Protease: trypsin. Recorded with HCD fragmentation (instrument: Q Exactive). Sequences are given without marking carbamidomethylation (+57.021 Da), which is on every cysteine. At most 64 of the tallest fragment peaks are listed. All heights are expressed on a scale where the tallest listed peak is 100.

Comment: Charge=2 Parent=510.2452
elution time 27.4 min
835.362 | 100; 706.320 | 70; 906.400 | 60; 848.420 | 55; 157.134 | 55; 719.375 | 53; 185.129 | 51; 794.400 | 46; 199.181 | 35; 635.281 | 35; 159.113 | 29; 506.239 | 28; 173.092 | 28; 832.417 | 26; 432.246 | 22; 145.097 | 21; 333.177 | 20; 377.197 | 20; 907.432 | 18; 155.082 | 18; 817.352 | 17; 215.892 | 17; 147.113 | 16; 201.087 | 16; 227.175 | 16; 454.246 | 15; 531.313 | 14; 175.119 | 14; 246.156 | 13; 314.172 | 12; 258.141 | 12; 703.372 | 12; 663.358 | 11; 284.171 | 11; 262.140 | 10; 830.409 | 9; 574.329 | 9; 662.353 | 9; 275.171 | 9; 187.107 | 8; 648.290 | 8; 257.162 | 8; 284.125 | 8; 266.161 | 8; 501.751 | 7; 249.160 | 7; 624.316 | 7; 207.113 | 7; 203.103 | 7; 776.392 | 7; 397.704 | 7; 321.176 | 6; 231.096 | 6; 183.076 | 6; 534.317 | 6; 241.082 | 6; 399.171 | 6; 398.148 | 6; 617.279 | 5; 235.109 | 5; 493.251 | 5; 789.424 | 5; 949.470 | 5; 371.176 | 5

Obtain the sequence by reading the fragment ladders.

The precursor sits at m/z 510.2452 with charge 2+, so the neutral mass is 1018.476 Da.

From the C-terminus, the y series, with water plus one proton (19.018) as its origin:
y1 175.119: +156.101 = R
y2 246.156: +71.037 = A
y3 377.197: +131.041 = M
y4 506.239: +129.042 = E
y5 635.281: +129.042 = E
y6 706.320: +71.039 = A
y7 835.362: +129.042 = E
y8 906.400: +71.038 = A
Delta (MH+ - last y): 113.08 = L/I

b ions read from the N-terminal end; the starting point is a proton (1.007):
b2 185.129: +184.122 = perhaps A + L/I (order unknown)
b3 314.172: +129.043 = E

The matched sequence, LAEAEEMAR, has a theoretical mass of 1018.475 Da. The mass differences alone cannot distinguish L from I.

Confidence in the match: near certain
Peaks accounted for: 157.134 is a2 | 175.119 is y1 | 183.076 is internal AE-H2O | 185.129 is b2 | 201.087 is internal AE | 246.156 is y2 | 314.172 is b3 | 377.197 is y3 | 506.239 is y4 | 635.281 is y5 | 706.320 is y6 | 817.352 is y7-H2O | 835.362 is y7 | 906.400 is y8
Probable second peptide in the scan: ATEGMVVADK, charge 2, m/z 510.75; its peaks: 147.113 is y1 | 173.092 is b2 | 262.140 is y2 | 333.177 is y3 | 432.246 is y4 | 531.313 is y5 | 662.353 is y6 | 719.375 is y7 | 848.420 is y8 | 949.470 is y9